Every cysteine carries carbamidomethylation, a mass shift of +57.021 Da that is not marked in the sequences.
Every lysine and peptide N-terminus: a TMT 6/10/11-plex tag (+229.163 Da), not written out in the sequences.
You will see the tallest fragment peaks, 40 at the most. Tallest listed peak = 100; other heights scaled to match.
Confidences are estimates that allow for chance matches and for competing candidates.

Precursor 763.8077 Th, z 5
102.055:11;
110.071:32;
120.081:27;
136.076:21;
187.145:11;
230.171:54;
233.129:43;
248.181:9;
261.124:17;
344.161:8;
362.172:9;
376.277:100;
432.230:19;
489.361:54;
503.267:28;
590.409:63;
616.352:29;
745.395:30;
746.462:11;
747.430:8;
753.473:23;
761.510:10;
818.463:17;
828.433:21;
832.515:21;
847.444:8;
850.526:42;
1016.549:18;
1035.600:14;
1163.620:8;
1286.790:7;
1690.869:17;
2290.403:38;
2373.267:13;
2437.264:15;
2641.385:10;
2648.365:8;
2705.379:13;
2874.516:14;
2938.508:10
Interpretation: SDALETLGFLNHYQM(ox)KNPNGPYPYTLK
Assignment confidence: confident
Also possible: none
Molecular formula: C166[13C]12H271N38[15N]3O49S | Calculated monoisotopic mass: 3814.0009 Da | Explained intensity: 83% | Backbone bonds with an ion: 15 of 26 | Source protein: Heterogeneous nuclear ribonucleoprotein L (HNRNPL, P14866) | Protein's organism: Homo sapiens | Precursor neutral mass: 3814.002 Da | Stretches of unproven order: S1-D2, T6-G8, L10-Y13, Q14-N17, P18-N19, P21-Y22
Fragment annotation: {"102.055": "imm(E)", "110.071": "imm(H)", "120.081": "imm(F)", "136.076": "imm(Y)", "230.171": "tag ion", "233.129": "PY-28 internal", "261.124": "PY internal", "344.161": "PYT-18 internal", "362.172": "PYT internal", "376.277": "y1", "432.230": "b2", "489.361": "y2", "503.267": "b3", "590.409": "y3", "616.352": "b4", "745.395": "b5", "753.473": "y4", "828.433": "b6-18", "832.515": "y5-18", "850.526": "y5", "1016.549": "b8", "1163.620": "b9", "1690.869": "b13", "2373.267": "b17-64", "2437.264": "b17", "2641.385": "b20-64", "2648.365": "b19", "2705.379": "b20"}

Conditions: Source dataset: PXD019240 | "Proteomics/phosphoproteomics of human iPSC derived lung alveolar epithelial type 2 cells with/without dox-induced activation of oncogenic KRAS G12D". Source organism: Homo sapiens. Recorded for this sample: strain: iPSC line with NKX2-1 GFP and SFTPC tdTomato reporters; material: iPSC-derived alveolar epithelial type 2 cells; genotype: doxycycline-inducible KRAS G12D in AAVS1; extract: whole proteome; tmt mix: doxycycline vs vehicle. The sample was digested using trypsin. Instrument: Q Exactive HF-X. Processing: isotope clusters collapsed and converted to charge 1; other peaks left as measured.